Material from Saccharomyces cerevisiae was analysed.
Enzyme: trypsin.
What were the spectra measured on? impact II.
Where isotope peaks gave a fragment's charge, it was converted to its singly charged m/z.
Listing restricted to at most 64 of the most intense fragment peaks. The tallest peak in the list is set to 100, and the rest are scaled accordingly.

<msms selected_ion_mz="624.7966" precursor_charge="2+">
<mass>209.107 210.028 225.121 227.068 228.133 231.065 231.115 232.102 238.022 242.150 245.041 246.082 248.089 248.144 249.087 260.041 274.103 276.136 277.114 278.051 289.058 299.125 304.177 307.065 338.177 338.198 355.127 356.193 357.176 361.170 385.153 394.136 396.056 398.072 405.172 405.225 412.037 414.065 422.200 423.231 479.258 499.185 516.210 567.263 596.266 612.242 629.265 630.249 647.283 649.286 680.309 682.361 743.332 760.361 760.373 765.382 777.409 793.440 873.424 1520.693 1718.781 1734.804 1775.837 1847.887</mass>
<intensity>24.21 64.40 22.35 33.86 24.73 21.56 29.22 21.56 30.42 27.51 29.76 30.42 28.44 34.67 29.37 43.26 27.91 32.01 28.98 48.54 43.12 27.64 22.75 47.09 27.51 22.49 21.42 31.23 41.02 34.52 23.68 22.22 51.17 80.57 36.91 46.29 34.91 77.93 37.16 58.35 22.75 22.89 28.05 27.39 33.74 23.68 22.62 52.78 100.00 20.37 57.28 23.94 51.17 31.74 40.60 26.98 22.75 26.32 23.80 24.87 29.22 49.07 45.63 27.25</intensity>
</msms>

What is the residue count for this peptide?
Residues: 10.

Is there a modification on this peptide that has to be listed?
The answer is no.

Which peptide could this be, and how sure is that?
1. QFEQNLQIND (secure)

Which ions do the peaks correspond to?
248.089 [y2 +ND] | 361.170 [y3 +I] | 276.136 [b2 +QF] | 405.172 [b3 +E] | 647.283 [b5 +QN] | 760.361 [b6 +L] | 231.065 [y2-NH3] | 516.210 [b4-NH3] | 629.265 [b5-H2O] | 630.249 [b5-NH3] | 743.332 [b6-NH3] | 248.144 [a2] | 356.193 [int(QNL)]

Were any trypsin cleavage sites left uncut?
None.

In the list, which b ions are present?
b2, b3, b5 and b6.

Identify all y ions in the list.
y2 and y3.

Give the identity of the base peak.
m/z 647.283 represents b5, namely the first 5 residues (QFEQN), charge 1+.